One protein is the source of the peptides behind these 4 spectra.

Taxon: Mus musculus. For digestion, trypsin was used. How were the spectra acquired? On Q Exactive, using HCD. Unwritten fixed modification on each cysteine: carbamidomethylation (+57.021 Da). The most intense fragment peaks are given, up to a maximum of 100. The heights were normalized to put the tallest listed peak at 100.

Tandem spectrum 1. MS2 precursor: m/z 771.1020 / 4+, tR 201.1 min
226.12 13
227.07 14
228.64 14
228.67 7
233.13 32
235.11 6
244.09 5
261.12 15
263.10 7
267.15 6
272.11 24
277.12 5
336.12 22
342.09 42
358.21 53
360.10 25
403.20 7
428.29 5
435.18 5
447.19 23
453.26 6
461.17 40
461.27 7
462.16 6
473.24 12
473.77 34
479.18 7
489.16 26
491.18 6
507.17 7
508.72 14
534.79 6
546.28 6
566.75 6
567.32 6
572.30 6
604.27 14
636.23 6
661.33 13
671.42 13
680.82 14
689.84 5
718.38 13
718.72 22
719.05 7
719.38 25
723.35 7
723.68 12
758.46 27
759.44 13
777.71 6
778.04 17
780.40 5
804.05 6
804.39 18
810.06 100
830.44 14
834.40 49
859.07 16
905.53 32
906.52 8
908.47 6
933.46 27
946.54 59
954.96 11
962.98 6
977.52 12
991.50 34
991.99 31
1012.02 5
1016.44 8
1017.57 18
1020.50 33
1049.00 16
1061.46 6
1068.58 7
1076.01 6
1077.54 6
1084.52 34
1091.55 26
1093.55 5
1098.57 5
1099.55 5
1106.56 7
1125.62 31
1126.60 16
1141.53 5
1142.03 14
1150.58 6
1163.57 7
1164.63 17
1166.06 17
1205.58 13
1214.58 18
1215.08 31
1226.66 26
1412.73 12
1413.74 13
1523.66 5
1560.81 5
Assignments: 227.07 b2-H2O | 244.09 internal ADG | 342.09 b3-H2O | 360.10 b3 | 428.29 y4 | 447.19 internal PYAD | 453.26 y8++ | 479.18 a4 | 489.16 b4-H2O | 507.17 b4 | 534.79 y9++ | 636.23 b5-H2O | 661.33 y17+++ | 671.42 y6 | 723.35 y19+++ | 758.46 y7 | 777.71 y20+++ | 780.40 y13++ | 810.06 y21+++ | 859.07 y22+++ | 905.53 y8 | 962.98 y16++ | 991.50 y17++ | 1049.00 y18++ | 1068.58 y9 | 1076.01 y19-NH3++ | 1084.52 y19++ | 1125.62 y10 | 1166.06 y20++ | 1205.58 y21-H2O++ | 1214.58 y21++ | 1215.08 y21++ M+1 | 1226.66 y11 | 1412.73 y12 | 1413.74 y12 M+1
Likeliest peptide: EDDFFPYADGPHMFWTGYFSSRPALK
Chance of being right: 99%
Probably mixed in: GTMLGKIEFEGQSVDFVDPNK [z=3] - 358.21 y3 | 403.20 b4 | 473.24 y4 | 830.44 b8 | 834.40 y7 | 933.46 y8 | 977.52 b9 | 1020.50 y9 | 1106.56 b10 | 1163.57 b11

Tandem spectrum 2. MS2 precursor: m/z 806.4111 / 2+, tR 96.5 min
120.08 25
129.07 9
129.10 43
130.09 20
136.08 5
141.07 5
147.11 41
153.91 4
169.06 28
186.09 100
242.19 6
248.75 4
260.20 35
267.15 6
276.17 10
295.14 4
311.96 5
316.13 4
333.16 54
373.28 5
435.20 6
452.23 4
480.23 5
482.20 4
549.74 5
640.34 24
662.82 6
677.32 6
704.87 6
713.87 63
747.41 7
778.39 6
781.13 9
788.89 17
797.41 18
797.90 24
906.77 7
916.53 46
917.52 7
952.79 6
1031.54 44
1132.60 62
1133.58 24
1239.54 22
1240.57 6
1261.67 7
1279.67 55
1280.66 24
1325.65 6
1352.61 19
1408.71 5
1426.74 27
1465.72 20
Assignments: 120.08 imm F | 129.10 y1-H2O | 130.09 y1-NH3 | 147.11 y1 | 169.06 b2-NH3 | 186.09 b2 | 242.19 y2-H2O | 260.20 y2 | 267.15 internal FF-CO | 295.14 internal FF | 316.13 b3-NH3 | 333.16 b3 | 373.28 y3 | 640.34 y11++ | 704.87 y12-H2O++ | 713.87 y12++ | 797.41 precursor-H2O++ | 797.90 precursor-NH3++ | 916.53 y8 | 1031.54 y9 | 1132.60 y10 | 1239.54 b11 | 1261.67 y11-H2O | 1279.67 y11 | 1426.74 y12 | 1465.72 b13
Likeliest peptide: GQFFTDSNGREILK
Chance of being right: 99%

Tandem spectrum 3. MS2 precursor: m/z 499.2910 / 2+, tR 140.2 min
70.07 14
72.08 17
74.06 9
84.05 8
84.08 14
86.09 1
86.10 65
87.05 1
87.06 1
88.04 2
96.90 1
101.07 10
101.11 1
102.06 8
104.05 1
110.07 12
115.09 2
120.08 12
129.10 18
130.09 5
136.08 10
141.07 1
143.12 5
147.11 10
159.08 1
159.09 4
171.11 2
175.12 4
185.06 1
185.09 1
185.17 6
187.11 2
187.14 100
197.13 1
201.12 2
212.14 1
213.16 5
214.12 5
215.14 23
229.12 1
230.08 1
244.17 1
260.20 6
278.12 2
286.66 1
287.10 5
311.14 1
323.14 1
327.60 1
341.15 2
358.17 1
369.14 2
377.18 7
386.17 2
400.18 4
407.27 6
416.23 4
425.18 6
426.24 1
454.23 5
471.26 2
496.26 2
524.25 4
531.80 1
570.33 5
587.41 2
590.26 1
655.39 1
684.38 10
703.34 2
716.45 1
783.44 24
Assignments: 72.08 imm V | 74.06 a1 | 84.08 imm K-NH3 | 86.10 imm L/I | 87.06 imm N | 101.11 imm K | 120.08 imm F | 129.10 y1-H2O | 130.09 y1-NH3 | 136.08 imm Y | 147.11 y1 | 185.17 internal LV-CO | 187.14 a2 | 197.13 b2-H2O | 213.16 internal LV | 214.12 internal VN | 215.14 b2 | 260.20 y2 | 278.12 internal NY | 377.18 internal VNY | 407.27 y3 | 425.18 internal NYF | 524.25 internal VNYF | 570.33 y4 | 684.38 y5 | 783.44 y6
Likeliest peptide: TLVNYFLK
Chance of being right: 99%

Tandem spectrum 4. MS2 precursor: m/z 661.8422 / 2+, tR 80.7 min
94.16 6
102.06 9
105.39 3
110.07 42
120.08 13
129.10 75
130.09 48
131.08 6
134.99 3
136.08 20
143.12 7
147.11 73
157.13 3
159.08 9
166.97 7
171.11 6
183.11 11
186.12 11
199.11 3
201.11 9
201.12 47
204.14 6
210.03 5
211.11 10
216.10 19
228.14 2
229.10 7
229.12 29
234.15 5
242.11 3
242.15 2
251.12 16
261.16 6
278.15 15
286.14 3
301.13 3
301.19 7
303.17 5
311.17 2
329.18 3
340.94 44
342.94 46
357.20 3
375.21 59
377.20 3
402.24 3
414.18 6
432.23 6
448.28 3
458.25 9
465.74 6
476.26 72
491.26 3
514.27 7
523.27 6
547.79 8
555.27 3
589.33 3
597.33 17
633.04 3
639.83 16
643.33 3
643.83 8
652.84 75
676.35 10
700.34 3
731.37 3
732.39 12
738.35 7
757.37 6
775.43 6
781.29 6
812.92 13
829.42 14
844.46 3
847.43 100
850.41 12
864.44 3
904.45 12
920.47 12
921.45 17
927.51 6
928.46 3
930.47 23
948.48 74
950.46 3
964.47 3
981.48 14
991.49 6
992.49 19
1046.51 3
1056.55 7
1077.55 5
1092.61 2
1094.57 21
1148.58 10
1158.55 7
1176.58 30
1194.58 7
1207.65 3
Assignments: 102.06 a1 | 120.08 imm F | 129.10 y1-H2O | 130.09 y1-NH3 | 147.11 y1 | 171.11 internal TP-CO | 199.11 internal TP | 201.11 internal PM-CO | 201.12 a2 | 211.11 b2-H2O | 229.10 internal PM | 229.12 b2 | 278.15 y2 | 357.20 y3-H2O | 375.21 y3 | 458.25 y4-H2O | 465.74 b8-H2O++ | 476.26 y4 | 514.27 b9-H2O++ | 523.27 b9++ | 547.79 y9++ | 597.33 y10++ | 652.84 precursor-H2O++ | 738.35 y6 | 829.42 b7-H2O | 847.43 b7 | 930.47 b8-H2O | 948.48 b8 | 964.47 y8-NH3 | 981.48 y8 | 1077.55 y9-NH3 | 1094.57 y9 | 1148.58 a10 | 1158.55 b10-H2O | 1176.58 b10
Likeliest peptide: EVISRFDTPMK
Chance of being right: 99%

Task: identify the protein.
Lysosomal alpha-mannosidase (Man2b1, O09159).

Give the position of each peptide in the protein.
TLVNYFLK (291-298), EDDFFPYADGPHMFWTGYFSSRPALK (374-399), EVISRFDTPMK (729-739), GQFFTDSNGREILK (742-755).

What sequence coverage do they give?
The covered part amounts to 59 of 1013 residues (6%).